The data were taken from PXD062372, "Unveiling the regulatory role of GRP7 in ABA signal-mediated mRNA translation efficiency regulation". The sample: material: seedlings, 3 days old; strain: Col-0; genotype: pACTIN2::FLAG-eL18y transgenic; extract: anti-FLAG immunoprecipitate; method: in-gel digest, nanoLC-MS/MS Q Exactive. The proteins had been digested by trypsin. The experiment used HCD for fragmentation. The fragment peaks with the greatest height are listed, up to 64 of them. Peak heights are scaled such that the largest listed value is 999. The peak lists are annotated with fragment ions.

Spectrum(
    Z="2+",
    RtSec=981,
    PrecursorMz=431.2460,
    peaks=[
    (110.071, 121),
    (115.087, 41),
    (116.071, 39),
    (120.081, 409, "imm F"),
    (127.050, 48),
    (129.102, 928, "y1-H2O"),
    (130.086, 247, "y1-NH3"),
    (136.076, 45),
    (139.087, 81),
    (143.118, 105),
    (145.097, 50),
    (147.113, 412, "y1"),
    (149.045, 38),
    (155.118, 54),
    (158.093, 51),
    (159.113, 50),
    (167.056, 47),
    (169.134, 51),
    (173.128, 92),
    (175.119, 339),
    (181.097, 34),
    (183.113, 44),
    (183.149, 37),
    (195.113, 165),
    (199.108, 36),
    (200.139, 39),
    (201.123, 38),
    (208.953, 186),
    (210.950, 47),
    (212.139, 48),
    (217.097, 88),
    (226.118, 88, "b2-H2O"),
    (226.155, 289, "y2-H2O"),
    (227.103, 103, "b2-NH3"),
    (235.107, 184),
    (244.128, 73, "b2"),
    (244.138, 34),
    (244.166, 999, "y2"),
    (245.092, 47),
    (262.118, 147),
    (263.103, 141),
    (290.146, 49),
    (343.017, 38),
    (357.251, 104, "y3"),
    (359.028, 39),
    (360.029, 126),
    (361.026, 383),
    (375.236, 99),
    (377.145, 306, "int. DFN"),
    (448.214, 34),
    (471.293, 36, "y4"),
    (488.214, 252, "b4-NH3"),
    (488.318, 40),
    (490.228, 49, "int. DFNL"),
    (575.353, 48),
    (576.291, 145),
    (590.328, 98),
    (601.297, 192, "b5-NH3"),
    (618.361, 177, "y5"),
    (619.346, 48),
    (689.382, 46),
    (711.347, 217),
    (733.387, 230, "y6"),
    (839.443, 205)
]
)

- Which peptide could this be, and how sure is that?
  KDFNLPK
Assignment confidence: 0.99
Competing matches: none